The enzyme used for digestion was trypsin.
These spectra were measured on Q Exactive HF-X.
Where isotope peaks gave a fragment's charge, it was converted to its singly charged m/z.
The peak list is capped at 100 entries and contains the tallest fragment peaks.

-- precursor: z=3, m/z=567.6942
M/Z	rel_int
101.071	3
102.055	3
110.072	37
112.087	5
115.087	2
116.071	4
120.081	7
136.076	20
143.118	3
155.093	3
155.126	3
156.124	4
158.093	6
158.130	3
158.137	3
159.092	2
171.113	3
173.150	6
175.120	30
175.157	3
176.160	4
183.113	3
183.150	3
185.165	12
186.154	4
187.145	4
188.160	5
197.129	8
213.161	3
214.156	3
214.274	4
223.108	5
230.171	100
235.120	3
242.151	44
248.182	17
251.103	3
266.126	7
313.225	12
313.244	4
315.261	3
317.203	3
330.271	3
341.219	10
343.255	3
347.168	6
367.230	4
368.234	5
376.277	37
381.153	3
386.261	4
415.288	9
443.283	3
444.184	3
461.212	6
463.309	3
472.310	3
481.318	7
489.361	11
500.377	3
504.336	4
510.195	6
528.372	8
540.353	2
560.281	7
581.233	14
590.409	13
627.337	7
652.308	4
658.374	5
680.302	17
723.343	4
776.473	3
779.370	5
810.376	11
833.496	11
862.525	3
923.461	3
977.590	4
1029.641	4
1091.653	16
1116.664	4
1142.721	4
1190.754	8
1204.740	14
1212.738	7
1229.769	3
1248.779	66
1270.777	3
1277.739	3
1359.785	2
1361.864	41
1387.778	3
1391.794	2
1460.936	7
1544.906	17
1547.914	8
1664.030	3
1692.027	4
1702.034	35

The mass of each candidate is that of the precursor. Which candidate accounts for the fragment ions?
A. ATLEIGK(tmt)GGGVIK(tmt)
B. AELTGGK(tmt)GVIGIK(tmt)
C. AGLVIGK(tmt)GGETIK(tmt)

Option C: AGLVIGK(tmt)GGETIK(tmt). Matches among the b and y ions: 3 for A, 3 for B and 9 for C.

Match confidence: 99%
Annotated peaks:
376.277 y1
489.361 y2
590.409 y3
776.473 y5
833.496 y6
1190.754 y7
242.151 b3
341.219 b4
463.309 b8^2
1229.769 y8-18
101.071 a2
214.156 a3
313.225 a4
102.055 E immonium
230.171 tag ion